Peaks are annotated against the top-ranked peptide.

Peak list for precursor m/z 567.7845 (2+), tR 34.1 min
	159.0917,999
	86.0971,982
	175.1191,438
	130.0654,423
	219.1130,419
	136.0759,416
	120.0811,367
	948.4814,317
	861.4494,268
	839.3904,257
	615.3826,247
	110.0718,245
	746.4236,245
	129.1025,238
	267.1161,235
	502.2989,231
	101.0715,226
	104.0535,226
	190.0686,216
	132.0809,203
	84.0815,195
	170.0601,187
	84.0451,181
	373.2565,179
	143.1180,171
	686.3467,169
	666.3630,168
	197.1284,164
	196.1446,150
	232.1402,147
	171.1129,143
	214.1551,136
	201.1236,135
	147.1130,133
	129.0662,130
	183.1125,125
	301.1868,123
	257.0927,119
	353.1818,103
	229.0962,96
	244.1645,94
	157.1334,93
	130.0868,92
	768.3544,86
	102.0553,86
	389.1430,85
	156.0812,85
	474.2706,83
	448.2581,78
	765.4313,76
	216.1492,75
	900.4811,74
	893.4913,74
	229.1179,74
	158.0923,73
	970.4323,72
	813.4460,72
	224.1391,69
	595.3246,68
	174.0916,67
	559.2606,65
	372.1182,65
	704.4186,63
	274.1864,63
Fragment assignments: 175.1191 (y(1) +R) | 274.1864 (y(2) +V) | 373.2565 (y(3) +V) | 502.2989 (y(4) +E) | 615.3826 (y(5) +L) | 746.4236 (y(6) +M) | 861.4494 (y(7) +D) | 948.4814 (y(8) +S) | 389.1430 (b(3) +WSD) | 158.0923 (y(1)-17) | 84.0451 (immonium E-18) | 86.0971 (immonium L/I) | 102.0553 (immonium E) | 104.0535 (immonium M) | 159.0917 (immonium W)
Peptide: WSDMLEVVR
How sure: very high, 99%
Intensity explained: 39%; Protein match: Rho guanine nucleotide exchange factor 16 (EmuJ_000237400, A0A087W205); Protein's organism: Echinococcus multilocularis

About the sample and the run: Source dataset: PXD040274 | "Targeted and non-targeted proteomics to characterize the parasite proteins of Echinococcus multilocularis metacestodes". Sample from Echinococcus multilocularis. Cleaved with trypsin. MS2 fragmentation method: HCD.